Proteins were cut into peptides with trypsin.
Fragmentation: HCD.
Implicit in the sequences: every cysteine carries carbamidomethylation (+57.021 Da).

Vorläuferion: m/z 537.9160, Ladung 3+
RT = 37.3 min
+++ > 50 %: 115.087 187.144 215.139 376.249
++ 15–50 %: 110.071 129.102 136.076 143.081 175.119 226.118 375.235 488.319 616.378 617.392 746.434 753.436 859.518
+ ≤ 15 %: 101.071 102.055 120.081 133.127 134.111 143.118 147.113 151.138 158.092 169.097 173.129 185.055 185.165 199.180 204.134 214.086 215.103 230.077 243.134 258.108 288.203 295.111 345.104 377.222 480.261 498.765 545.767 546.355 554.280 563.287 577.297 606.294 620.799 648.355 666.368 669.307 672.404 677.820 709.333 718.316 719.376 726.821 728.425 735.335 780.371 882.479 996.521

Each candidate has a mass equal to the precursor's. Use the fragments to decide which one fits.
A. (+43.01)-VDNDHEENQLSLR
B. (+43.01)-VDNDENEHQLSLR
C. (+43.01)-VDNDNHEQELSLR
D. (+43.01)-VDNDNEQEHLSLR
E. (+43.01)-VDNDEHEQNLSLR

The answer is B. Ion types: b and y; matched: 11 for A, 16 for B, 10 for C, 11 for D and 12 for E.

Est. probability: 0.99
Peaks accounted for: imm. Q (101.071) | imm. E (102.055) | imm. H (110.071) | a1 (115.087) | b1 (143.081) | y1-NH3 (158.092) | y1 (175.119) | b2 (258.108) | y2 (288.203) | int(DND) (345.104) | y3 (375.235) | y6++ (377.222) | y4 (488.319) | y8++ (498.765) | y9-H2O++ (554.280) | y9++ (563.287) | y5 (616.378) | y10++ (620.799) | y11-NH3++ (669.307) | y11++ (677.820) | y12-NH3++ (726.821) | y12++ (735.335) | y6 (753.436) | y7 (882.479) | y8 (996.521)